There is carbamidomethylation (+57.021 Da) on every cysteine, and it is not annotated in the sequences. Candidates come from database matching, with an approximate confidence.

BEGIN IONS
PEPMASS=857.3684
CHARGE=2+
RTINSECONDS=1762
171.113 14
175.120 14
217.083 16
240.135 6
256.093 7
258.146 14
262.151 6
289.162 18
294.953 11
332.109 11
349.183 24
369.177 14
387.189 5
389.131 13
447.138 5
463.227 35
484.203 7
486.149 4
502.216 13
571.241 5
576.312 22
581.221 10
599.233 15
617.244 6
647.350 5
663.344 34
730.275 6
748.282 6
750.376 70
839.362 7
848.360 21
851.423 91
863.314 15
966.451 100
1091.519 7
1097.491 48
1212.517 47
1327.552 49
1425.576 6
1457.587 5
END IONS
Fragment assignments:
- 171.113: b2
- 175.120: y1
- 217.083: int. SE
- 240.135: b3-H2O
- 258.146: b3
- 262.151: y2
- 332.109: int. SED
- 349.183: y3
- 369.177: b4-H2O
- 387.189: b4
- 389.131: int. GSED
- 447.138: int. SEDD
- 463.227: y4
- 484.203: b5-H2O
- 502.216: b5
- 576.312: y5
- 599.233: b6-H2O
- 617.244: b6
- 663.344: y6
- 730.275: b7-H2O
- 748.282: b7
- 750.376: y7
- 848.360: prec-H2O++
- 851.423: y8
- 863.314: b8
- 966.451: y9
- 1097.491: y10
- 1212.517: y11
- 1327.552: y12
Leading candidate: LGSEDDMDTSSLNSSR - 99%
Mods: none | Precursor error: +3.7 ppm | Share of listed intensity explained: 89% | From protein: E3 ubiquitin-protein ligase RNF34 (RNF34, Q969K3) | Residues the ladder does not order: L1-G2

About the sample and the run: The sample analysed here came from Homo sapiens. Fragmentation by HCD.